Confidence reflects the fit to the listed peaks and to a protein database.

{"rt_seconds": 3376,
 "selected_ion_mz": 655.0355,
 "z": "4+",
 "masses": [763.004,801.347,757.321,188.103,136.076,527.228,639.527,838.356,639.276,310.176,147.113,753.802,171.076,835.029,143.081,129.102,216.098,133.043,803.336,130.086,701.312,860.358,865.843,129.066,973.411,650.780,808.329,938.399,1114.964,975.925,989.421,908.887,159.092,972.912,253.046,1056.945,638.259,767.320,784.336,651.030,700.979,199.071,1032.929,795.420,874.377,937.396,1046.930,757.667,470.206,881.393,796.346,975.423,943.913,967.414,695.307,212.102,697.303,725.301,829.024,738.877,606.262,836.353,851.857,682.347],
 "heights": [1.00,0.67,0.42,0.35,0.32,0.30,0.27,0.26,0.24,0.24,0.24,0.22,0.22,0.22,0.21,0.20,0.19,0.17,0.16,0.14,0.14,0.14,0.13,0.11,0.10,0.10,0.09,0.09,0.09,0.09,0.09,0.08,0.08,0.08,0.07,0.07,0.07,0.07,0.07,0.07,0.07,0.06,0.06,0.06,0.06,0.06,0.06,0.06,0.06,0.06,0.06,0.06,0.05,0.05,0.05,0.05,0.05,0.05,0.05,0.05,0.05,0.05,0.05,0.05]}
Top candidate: NTDWRAGPNVC(+57.02)RC(+57.02)C(+57.02)LTEGC(+57.02)YK
Chance of being right: 99%
Formula: C106H165N35O35S4; Calculated monoisotopic mass: 2616.1090 Da; Precursor mass error: +1.5 ppm; Explained intensity: 70%; Backbone bonds with an ion: 15 of 20; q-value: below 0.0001; Protein: Oocyte zinc finger protein XlCOF8.4-like isoform X1 (LOC113505446, A0A7E5WUU0); Location: 5-25; Neutral mass: 2616.113 Da
Peak assignments:
ion	m/z
int(AG)	129.066
y1-H2O	129.102
y1-NH3	130.086
imm C(cam)	133.043
imm Y	136.076
y1	147.113
imm W	159.092
a2	188.103
b2-NH3	199.071
int(PN)	212.102
b2	216.098
y2	310.176
y3	470.206
y4	527.228
y14+++	606.262
y5-H2O	638.259
precursor-NH3++++	650.780
precursor-NH3++++ isotope	651.030
y17+++	700.979
y17+++ isotope	701.312
y11++	753.802
y6	757.321
y18+++	763.004
b7-NH3	784.336
y19+++	801.347
y12++	803.336
y20+++	835.029
y13++	860.358
b14-NH3++	865.843
b8-NH3	881.393
y14++	908.887
y15++	937.396
y16++	972.912
y16++ isotope	973.411

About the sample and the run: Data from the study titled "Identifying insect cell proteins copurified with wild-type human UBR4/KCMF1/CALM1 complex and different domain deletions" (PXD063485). Sample: Trichoplusia ni. Sample details: strain: High Five cells; material: purified recombinant human UBR4/KCMF1/CALM1 complex with copurified insect proteins; extract: HisTrap affinity and size-exclusion purification. Proteolysis was carried out with trypsin. For these measurements the instrument was Orbitrap Exploris 480 and fragmentation was done by HCD.